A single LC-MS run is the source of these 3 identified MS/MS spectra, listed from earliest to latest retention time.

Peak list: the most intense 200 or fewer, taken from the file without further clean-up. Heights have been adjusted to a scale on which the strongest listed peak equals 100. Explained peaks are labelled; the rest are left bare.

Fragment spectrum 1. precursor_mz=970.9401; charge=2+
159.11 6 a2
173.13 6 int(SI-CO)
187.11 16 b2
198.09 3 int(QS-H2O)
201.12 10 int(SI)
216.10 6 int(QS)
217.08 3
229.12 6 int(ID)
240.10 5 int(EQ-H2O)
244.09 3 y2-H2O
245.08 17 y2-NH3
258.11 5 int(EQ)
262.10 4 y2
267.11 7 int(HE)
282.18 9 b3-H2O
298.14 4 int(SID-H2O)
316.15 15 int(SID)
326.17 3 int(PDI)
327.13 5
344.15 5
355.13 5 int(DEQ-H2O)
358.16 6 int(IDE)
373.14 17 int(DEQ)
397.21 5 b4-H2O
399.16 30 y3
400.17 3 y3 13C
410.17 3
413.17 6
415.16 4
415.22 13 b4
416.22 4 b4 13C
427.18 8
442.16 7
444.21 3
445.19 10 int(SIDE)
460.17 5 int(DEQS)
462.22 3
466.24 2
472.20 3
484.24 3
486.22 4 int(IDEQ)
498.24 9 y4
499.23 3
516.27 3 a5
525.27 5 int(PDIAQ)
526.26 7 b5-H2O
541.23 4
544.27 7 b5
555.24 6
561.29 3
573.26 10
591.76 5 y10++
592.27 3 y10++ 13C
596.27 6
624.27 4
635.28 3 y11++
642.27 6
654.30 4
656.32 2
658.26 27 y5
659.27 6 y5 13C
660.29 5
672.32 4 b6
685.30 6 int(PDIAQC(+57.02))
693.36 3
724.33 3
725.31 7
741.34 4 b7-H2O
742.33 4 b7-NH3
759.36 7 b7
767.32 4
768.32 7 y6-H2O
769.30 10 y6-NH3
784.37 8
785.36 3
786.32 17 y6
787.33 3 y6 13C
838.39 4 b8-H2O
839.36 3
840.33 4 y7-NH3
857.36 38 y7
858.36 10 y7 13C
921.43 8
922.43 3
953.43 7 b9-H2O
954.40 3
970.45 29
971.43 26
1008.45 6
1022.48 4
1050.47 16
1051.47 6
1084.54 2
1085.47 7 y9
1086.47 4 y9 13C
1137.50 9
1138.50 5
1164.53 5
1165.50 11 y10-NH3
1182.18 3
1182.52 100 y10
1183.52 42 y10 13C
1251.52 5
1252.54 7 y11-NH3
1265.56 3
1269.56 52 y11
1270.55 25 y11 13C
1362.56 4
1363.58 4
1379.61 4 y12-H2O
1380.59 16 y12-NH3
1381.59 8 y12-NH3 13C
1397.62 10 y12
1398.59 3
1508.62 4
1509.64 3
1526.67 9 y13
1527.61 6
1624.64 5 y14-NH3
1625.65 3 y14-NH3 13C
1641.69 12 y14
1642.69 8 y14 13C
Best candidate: VSIDEQSPDIAQC(+57.02)VHEN
Conf.: 99%
Mods: carbamidomethylation on C13; Matched intensity: 72%; Backbone bonds with an ion: 13 of 16; Precursor neutral mass: 1939.866 Da

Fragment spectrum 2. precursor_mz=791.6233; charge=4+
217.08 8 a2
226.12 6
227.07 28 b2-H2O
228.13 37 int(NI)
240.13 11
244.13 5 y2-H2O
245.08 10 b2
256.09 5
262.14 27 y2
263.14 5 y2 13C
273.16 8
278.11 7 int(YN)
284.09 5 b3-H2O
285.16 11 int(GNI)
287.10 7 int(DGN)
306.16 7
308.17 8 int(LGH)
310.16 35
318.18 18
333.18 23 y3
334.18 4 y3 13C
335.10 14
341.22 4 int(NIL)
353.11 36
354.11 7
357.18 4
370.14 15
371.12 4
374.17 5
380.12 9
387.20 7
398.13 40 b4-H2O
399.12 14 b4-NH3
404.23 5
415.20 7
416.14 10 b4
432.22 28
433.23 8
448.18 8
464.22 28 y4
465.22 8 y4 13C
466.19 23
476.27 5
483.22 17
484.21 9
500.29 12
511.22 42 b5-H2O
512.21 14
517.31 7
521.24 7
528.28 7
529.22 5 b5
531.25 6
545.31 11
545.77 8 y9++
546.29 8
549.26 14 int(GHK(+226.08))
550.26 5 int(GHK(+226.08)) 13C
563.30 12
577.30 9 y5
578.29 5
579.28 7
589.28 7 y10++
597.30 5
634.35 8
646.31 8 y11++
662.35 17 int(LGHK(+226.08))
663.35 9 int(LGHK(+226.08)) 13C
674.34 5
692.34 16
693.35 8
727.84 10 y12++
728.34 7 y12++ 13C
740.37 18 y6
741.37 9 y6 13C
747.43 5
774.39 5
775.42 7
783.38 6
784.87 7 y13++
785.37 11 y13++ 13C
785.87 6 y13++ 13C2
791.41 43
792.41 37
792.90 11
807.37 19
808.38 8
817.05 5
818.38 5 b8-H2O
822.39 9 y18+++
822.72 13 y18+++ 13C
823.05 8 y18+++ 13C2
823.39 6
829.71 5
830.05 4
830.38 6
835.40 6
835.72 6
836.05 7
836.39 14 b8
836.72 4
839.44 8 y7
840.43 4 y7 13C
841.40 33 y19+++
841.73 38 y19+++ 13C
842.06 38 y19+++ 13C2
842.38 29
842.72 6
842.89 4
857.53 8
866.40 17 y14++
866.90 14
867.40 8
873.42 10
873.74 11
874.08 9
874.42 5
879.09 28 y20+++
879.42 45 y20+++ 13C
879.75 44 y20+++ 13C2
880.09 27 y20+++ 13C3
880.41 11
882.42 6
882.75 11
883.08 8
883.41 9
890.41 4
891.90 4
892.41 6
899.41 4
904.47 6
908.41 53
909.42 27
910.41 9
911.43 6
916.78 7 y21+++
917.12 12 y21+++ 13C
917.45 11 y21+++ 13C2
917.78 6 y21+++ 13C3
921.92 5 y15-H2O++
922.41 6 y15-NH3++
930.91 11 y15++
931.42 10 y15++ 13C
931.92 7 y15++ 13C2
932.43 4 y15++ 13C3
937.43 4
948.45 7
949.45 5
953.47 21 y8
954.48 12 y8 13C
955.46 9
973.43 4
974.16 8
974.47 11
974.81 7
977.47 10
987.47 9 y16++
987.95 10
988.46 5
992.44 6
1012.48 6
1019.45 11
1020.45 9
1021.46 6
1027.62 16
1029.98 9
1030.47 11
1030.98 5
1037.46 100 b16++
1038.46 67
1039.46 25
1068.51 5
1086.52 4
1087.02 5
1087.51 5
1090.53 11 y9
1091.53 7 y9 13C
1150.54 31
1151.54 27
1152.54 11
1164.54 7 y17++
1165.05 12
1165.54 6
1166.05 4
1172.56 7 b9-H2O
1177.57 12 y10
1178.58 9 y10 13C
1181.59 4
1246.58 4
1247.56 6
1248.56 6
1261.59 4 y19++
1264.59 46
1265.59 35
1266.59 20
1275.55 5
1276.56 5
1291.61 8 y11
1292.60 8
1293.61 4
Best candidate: EDGNILGHK(+226.08)LEYNYNSHNVYIMADK
Conf.: 90%
Mods: biotinylation on K9; Matched intensity: 44%; Backbone bonds with an ion: 21 of 24; Precursor neutral mass: 3162.464 Da

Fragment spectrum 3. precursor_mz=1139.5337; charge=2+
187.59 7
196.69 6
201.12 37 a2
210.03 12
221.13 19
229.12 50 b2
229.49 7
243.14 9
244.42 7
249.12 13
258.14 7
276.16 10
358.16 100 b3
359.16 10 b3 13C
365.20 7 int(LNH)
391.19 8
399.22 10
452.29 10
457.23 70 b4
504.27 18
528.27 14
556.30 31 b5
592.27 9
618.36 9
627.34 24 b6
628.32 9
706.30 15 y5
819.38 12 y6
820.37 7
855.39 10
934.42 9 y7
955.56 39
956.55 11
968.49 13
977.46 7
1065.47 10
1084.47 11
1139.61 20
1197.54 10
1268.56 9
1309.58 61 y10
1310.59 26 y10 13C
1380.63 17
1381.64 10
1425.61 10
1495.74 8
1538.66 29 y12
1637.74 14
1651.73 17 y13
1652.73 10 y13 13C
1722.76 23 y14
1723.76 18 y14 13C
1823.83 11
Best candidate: DIEVVAINDPFMDLNHLC(+57.02)Y
Conf.: 99%
Mods: carbamidomethylation on C18; Matched intensity: 58%; Backbone bonds with an ion: 10 of 18; Precursor neutral mass: 2277.053 Da

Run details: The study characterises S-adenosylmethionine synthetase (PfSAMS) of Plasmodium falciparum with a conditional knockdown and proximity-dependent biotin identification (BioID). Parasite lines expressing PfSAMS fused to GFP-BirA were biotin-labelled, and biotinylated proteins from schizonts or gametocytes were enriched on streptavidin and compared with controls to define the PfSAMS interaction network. The sample: organism: Plasmodium falciparum; strain: NF54; extract: streptavidin pull-down of biotinylated proteins; method: nanoLC-MS/MS Orbitrap Exploris 480 DDA positive mode. The sample was digested using trypsin. The fragments were produced by HCD.